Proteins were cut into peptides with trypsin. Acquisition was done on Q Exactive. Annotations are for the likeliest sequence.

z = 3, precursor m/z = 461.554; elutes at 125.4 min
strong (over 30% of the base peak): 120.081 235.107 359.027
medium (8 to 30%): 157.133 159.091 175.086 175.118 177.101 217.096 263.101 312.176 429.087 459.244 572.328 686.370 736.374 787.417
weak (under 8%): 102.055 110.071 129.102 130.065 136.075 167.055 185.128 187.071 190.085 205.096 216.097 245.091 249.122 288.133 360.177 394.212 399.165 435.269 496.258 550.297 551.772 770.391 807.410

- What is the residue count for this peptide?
  The peptide is 11 residues long.

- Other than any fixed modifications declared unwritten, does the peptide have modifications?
  No, nothing to report.

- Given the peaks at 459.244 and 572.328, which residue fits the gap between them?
  Spacing 113.084 -> leucine or isoleucine (L/I), residue mass 113.084.

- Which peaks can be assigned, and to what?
  102.055 is imm. E; 110.071 is imm. H; 120.081 is imm. F; 175.118 is y1; 177.101 is internal GF-28; 187.071 is internal EG; 205.096 is internal GF; 216.097 is internal TN; 235.107 is a2; 245.091 is b2-18; 249.122 is internal FT; 263.101 is b2; 312.176 is y2; 394.212 is y6^2+; 459.244 is y3; 496.258 is y8^2+; 551.772 is y9-18^2+; 572.328 is y4; 686.370 is y5; 770.391 is y6-17; 787.417 is y6

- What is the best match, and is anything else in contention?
  - DFEGFTNLFHR, probability 99%

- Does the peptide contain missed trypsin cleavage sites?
  None present.

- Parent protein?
  UTP--glucose-1-phosphate uridylyltransferase (UGP2, A0A671TYX6), residues 68 to 78.

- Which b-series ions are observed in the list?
  b2.